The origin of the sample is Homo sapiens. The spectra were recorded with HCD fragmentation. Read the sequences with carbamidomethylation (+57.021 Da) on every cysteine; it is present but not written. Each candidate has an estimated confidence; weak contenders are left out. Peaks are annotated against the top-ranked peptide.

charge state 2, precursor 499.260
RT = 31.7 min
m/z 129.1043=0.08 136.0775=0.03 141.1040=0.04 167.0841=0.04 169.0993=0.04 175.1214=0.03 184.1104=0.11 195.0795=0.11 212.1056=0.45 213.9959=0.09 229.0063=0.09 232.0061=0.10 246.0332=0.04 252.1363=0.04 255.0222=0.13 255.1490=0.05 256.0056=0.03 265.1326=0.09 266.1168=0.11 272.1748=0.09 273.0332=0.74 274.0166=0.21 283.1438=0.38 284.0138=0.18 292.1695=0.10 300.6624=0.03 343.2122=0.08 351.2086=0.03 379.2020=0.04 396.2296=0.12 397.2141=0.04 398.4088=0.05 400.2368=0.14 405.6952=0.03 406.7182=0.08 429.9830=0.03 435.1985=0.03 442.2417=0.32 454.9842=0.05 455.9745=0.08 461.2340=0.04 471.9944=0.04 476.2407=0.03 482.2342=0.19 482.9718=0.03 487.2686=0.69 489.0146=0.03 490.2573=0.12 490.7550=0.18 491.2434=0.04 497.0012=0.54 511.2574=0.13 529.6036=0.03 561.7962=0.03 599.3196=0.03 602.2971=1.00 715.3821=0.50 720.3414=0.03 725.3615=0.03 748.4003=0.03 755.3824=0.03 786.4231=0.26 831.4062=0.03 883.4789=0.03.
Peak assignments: 175.1214 -> y1 +R, 272.1748 -> y2 +P, 343.2122 -> y3 +A, 487.2686 -> y5 +GS, 602.2971 -> y6 +N[+0.9840], 715.3821 -> y7 +I, 786.4231 -> y8 +A, 883.4789 -> y9 +P, 442.2417 -> y9 2+, 212.1056 -> b2 +NP, 283.1438 -> b3 +A, 396.2296 -> b4 +I, 511.2574 -> b5 +N[+0.9840], 195.0795 -> b2-NH3, 265.1326 -> b3-H2O, 266.1168 -> b3-NH3, 379.2020 -> b4-NH3, 184.1104 -> a2, 255.1490 -> a3, 490.2573 -> precursor-H2O 2+, 490.7550 -> precursor-NH3 2+, 141.1040 -> int(PA-CO), 169.0993 -> int(PA), 397.2141 -> int(PAIN[+0.9840])
Peptide call: NPAIN[+0.9840]GSAPR, confident, 98%
PTMs: deamidation on N5; Explained intensity: 58%; Bonds covered: 8 of 9; Source protein: SHC-transforming protein 1 (SHC1, P29353); Protein positions: 447-456; Taxon: Homo sapiens